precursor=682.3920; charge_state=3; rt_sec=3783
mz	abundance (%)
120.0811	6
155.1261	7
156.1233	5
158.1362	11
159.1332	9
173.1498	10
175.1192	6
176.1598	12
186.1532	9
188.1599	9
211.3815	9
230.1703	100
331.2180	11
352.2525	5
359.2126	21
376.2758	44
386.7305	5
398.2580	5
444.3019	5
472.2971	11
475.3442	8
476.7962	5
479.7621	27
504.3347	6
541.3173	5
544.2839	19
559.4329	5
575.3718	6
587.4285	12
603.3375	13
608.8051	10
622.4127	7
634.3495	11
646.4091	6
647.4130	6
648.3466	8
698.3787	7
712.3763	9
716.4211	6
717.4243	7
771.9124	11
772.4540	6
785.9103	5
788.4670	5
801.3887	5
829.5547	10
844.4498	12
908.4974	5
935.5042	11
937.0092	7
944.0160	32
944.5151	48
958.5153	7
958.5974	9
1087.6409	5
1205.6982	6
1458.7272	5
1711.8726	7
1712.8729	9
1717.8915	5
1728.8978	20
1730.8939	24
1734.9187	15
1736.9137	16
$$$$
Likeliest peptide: [+229.1629]-K[+229.1629]LEEEGEQFVK[+229.1629] with a sodium ion in place of a proton (+21.982 Da) (unlocalised)
Confidence in the match: probable, 90%
Species: Mus musculus
Peaks accounted for: imm F at 120.0811 | whole tag at 230.1703 | y1 at 376.2758 | y2 at 475.3442 | y6++ at 479.7621 | y7++ at 544.2839 | a1 at 559.4329 | b1 at 587.4285 | y8++ at 608.8051 | y3 at 622.4127 | b7++ at 648.3466 | b8++ at 712.3763 | b9++ at 785.9103 | b3 at 829.5547 | y6 at 958.5153 | b4 at 958.5974 | b5 at 1087.6409 | y10 at 1458.7272

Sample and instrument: The sample under study is from Mus musculus. Sample conditions: material: liver. Digestion protease: trypsin. Instrument for these spectra: Q Exactive HF.